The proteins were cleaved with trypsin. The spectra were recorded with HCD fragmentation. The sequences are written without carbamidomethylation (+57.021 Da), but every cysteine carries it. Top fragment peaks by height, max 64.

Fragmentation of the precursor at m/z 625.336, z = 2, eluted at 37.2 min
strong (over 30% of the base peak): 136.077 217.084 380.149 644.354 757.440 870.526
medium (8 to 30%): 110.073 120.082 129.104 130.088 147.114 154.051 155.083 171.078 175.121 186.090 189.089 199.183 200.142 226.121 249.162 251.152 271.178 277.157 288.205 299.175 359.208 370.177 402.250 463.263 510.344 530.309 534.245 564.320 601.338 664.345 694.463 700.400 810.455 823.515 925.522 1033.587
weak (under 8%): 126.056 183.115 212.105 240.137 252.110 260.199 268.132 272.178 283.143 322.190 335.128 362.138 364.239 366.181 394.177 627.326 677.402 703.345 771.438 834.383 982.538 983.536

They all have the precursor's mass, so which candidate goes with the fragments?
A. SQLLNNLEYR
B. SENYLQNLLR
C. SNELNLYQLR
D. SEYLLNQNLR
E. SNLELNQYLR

D

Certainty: high, 99%
Interpreted peaks: [(757.44, "y6"), (136.08, "Y immonium"), (644.35, "y5"), (217.08, "b2"), (380.15, "b3"), (870.53, "y7"), (249.16, "YL-CO internal"), (189.09, "a2"), (1033.59, "y8"), (175.12, "y1"), (530.31, "y4"), (271.18, "y2-NH3"), (277.16, "YL internal"), (402.25, "y3"), (288.21, "y2"), (362.14, "b3-H2O"), (627.33, "y5-NH3")]